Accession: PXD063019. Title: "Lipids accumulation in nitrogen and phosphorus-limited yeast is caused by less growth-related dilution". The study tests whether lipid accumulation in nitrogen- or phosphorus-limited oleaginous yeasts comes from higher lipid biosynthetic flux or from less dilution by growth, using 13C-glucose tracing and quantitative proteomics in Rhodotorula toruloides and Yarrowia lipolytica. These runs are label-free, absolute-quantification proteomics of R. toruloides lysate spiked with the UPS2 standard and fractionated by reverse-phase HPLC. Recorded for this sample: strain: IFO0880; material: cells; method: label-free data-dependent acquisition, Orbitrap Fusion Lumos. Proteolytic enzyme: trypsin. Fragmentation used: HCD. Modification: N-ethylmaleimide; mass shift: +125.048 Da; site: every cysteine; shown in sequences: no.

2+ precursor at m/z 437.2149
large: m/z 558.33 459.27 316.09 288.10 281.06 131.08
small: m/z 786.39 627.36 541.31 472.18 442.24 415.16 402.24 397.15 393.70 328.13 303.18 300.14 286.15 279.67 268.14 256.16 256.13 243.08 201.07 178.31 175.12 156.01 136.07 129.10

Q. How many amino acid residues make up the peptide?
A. 7 residues.

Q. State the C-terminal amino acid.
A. R, that is, arginine.

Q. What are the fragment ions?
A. y1 (175.12), y5++ (279.67), y2-NH3 (286.15), a2 (288.10), int(CV-CO) (300.14), y2 (303.18), b2 (316.09), int(CV) (328.13), y6++ (393.70), b3-H2O (397.15), y3 (402.24), b3 (415.16), y4-NH3 (442.24), y4 (459.27), b4 (472.18), y5-NH3 (541.31), y5 (558.33), y6 (786.39)

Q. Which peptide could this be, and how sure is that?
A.
- SCVGVQR - secure

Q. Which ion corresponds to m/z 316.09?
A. At m/z 316.09: b2, corresponding to the first 2 residues (SC), charge 1+.

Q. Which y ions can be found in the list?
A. y1, y2, y3, y4, y5 and y6.